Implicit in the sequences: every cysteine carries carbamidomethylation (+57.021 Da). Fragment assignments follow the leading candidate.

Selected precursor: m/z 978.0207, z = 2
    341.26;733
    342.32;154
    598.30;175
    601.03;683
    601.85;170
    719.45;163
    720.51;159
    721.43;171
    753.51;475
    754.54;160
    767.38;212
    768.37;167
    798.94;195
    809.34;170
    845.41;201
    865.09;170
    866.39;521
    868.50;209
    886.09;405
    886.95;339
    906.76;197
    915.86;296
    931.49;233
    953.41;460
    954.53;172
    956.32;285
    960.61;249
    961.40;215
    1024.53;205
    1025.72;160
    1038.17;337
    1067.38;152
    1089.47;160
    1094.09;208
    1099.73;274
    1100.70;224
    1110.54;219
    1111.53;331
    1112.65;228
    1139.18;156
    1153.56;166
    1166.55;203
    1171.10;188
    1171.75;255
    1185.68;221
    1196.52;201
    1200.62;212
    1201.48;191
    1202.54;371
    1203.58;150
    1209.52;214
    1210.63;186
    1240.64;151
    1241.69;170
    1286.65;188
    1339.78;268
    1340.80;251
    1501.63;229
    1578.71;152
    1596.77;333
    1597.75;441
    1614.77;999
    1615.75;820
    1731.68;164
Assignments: b16 at 1614.77 | b16 M+1 at 1615.75 | y3 at 341.26 | y8 at 866.39 | y7 at 753.51 | y9 at 953.41 | b16-NH3 at 1597.75 | b12 at 1202.54 | b16-H2O at 1596.77 | y11 at 1111.53 | y13 at 1339.78 | y13 M+1 at 1340.80 | b9 at 931.49 | b15 at 1501.63 | y11 M+1 at 1112.65 | y10 at 1024.53 | b6-H2O at 598.30 | y9 M+1 at 954.53 | b11 at 1089.47 | y7 M+1 at 754.54 | y10 M+1 at 1025.72 | y12 at 1240.64 | b12 M+1 at 1203.58
Leading candidate: NEADSVVESASLSVIIPPK (high, 99%)
Modified residues: none
Formula: C85H143N21O31
Theoretical neutral mass: 1954.0259 Da
Explained intensity: 47%
Cleavages seen: 9 of 18
Order not fixed by the main ion series: N1-V6, S13-I15, P17-K19

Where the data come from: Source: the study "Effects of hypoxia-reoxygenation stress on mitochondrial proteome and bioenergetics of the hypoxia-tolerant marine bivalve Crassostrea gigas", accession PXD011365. The material is from Magallana gigas. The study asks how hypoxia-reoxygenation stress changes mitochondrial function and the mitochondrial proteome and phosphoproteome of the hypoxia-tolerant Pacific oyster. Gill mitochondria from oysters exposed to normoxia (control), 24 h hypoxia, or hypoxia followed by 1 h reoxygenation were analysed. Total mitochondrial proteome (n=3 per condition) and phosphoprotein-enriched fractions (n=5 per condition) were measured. Experimental condition: material: gill mitochondria; extract: phosphoprotein-enriched mitochondrial proteins. Digestion of the proteins employed trypsin. The fragment scans are low resolution (about ±0.5 m/z).